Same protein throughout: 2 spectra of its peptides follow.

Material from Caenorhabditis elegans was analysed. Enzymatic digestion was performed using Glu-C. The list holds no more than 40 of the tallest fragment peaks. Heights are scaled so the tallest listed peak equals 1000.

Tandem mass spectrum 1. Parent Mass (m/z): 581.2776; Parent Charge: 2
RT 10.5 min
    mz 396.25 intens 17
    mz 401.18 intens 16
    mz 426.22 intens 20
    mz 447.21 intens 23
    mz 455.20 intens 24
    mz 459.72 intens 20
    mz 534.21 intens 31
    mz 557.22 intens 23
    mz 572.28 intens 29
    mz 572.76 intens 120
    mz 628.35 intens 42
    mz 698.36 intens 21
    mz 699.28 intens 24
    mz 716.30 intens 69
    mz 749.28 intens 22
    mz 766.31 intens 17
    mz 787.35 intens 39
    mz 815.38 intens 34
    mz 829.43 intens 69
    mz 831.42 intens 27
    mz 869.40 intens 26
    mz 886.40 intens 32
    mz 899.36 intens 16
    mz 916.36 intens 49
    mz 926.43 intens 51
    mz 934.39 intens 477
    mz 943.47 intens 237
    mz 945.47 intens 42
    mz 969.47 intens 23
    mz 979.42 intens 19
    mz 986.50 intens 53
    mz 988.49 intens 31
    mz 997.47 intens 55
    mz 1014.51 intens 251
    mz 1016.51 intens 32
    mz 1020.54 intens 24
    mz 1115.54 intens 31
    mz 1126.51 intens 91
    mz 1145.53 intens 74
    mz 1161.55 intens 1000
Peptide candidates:
* VKPATMSNNAE - 99%
Peak annotations:
- y5, 534.21
- p-H2O^2, 572.28
- p-NH3^2, 572.76
- b6, 628.35
- b7-NH3, 698.36
- y7-NH3, 749.28
- y7, 766.31
- b8, 829.43
- b9-NH3, 926.43
- y9, 934.39
- b9, 943.47
- b10-NH3, 997.47
- b10, 1014.51

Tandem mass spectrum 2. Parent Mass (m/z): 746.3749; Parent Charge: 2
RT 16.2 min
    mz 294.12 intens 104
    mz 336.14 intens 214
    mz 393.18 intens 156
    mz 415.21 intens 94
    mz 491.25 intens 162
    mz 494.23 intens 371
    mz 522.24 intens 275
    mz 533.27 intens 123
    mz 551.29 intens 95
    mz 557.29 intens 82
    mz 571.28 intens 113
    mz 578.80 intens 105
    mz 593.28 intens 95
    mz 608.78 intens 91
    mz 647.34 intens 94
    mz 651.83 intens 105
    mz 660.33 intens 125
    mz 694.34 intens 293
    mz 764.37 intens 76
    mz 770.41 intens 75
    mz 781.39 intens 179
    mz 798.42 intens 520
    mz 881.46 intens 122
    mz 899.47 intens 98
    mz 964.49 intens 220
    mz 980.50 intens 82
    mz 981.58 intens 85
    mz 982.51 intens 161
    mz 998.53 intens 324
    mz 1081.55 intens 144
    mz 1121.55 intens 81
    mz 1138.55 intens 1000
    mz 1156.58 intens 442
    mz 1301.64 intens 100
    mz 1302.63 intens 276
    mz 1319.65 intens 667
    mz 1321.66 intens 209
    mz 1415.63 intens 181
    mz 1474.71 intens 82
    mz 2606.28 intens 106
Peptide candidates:
* TQVNQNITVTGYPG - 99%
Peak annotations:
- y4, 393.18
- y5, 494.23
- b5, 571.28
- y6, 593.28
- y7, 694.34
- a7, 770.41
- b7-NH3, 781.39
- b7, 798.42
- b8-H2O, 881.46
- b8, 899.47
- b9-H2O, 980.50
- b9, 998.53
- b10-H2O, 1081.55
- b11, 1156.58
- b12-H2O, 1301.64
- b12-NH3, 1302.63
- b12, 1319.65

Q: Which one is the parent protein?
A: Glutamyl endopeptidase (sspA, P0C1U8, Staphylococcus aureus).

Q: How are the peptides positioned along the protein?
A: VKPATMSNNAE (180-190), TQVNQNITVTGYPG (191-204).

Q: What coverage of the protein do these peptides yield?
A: 25 of the 336 residues, or 7%.